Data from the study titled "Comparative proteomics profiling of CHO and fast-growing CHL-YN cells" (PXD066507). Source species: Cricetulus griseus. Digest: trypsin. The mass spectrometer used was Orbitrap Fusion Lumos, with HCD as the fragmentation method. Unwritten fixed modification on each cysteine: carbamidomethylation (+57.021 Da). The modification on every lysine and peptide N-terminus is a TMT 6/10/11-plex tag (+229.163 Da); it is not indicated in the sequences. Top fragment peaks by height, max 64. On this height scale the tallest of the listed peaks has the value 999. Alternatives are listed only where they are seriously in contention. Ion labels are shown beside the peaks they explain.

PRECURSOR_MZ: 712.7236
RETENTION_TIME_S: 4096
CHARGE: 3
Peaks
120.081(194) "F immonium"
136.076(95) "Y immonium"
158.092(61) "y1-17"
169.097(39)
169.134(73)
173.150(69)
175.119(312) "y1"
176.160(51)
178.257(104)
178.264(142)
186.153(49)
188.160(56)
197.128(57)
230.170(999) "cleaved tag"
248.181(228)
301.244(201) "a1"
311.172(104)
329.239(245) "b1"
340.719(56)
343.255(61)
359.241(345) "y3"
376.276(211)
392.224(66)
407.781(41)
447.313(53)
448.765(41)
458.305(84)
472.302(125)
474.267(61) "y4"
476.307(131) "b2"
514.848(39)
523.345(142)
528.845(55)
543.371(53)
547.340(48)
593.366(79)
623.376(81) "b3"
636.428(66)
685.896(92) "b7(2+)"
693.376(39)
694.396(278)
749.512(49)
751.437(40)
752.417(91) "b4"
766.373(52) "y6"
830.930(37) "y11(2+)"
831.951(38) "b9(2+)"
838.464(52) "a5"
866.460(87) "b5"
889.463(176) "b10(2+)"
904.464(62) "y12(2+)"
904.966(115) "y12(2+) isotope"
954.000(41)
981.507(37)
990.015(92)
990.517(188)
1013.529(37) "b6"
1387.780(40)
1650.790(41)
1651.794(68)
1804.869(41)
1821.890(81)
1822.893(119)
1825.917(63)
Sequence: VFFENFKYEDALR - 99%
PTMs: only the fixed ones; Chemical formula: C96[13C]8H152N20[15N]2O26; Calculated monoisotopic mass: 2135.1457 Da; Explained intensity: 51%; Bonds covered: 10 of 12; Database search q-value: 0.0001; Neutral mass: 2135.149 Da; Order not fixed by the main ion series: Y8-E9, A11-L12